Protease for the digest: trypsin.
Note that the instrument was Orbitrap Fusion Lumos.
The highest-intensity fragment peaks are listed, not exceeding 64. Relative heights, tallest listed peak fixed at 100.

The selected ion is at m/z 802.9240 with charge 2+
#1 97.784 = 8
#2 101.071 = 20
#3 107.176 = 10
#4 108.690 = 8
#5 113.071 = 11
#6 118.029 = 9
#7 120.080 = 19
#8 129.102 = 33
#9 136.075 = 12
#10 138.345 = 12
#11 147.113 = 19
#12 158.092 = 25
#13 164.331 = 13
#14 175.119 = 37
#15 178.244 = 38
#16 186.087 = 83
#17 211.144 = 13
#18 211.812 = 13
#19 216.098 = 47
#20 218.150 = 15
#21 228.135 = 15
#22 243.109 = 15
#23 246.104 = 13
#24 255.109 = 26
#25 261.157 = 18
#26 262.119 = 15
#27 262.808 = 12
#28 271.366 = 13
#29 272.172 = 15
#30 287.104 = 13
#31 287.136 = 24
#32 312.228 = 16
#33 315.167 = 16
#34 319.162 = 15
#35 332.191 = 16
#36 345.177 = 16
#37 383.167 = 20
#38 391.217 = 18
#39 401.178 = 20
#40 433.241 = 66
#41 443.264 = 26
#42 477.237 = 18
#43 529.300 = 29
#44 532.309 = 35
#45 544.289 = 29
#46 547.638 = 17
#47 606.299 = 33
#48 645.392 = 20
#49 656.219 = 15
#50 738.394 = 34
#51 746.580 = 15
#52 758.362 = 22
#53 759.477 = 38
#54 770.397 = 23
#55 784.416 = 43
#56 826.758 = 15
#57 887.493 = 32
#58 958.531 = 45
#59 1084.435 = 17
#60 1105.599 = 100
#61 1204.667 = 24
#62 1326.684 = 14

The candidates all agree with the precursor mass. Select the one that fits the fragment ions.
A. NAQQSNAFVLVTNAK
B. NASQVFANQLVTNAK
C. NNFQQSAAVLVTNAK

Select B (NASQVFANQLVTNAK).

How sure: 0.99
Fragment matches:
mz,ion
101.07,imm. Q
120.08,imm. F
129.10,y1-H2O
147.11,y1
158.09,a2
186.09,b2
216.10,int. SQ
218.15,y2
228.14,int. QV
243.11,int. NQ
255.11,b3-H2O
287.14,int. ASQ
315.17,y3-NH3
332.19,y3
383.17,b4-H2O
401.18,b4
433.24,y4
532.31,y5
645.39,y6
887.49,y8
958.53,y9
1105.60,y10
1204.67,y11